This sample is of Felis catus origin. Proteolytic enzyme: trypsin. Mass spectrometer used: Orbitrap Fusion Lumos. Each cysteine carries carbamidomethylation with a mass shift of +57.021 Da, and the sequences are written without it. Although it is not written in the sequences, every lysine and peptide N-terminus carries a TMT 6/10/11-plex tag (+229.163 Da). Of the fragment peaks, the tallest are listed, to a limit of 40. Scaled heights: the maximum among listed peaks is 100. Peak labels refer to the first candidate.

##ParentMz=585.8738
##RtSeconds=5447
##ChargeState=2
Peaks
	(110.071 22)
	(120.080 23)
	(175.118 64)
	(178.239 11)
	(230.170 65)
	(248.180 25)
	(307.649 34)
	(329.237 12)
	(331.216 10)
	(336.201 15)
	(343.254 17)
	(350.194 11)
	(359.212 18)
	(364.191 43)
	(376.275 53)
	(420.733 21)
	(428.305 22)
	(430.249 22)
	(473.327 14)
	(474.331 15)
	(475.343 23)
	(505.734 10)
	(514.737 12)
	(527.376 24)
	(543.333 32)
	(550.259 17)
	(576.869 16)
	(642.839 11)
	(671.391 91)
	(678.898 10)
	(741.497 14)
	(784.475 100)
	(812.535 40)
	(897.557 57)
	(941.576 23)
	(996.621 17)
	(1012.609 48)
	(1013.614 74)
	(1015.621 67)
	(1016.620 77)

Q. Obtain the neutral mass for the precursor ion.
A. 1169.733 Da, where the mass equals 2 times (m/z − 1.00728).

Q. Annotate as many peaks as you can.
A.
| m/z | ion |
|---|---|
| 175.12 | y1 +R |
| 741.50 | y6 |
| 812.54 | y7 +A |
| 359.21 | b1 +E |
| 430.25 | b2 +A |
| 543.33 | b3 +I |
| 671.39 | b4 +Q |
| 784.48 | b5 +L |
| 897.56 | b6 +I |
| 996.62 | b7 +V |
| 331.22 | a1 |
| 576.87 | precursor-18^2+ |
| 230.17 | tag ion |

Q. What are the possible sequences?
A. EAIQLIVR
Estimated confidence: 99%
Other candidates: -

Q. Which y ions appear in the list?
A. y1, y6 and y7.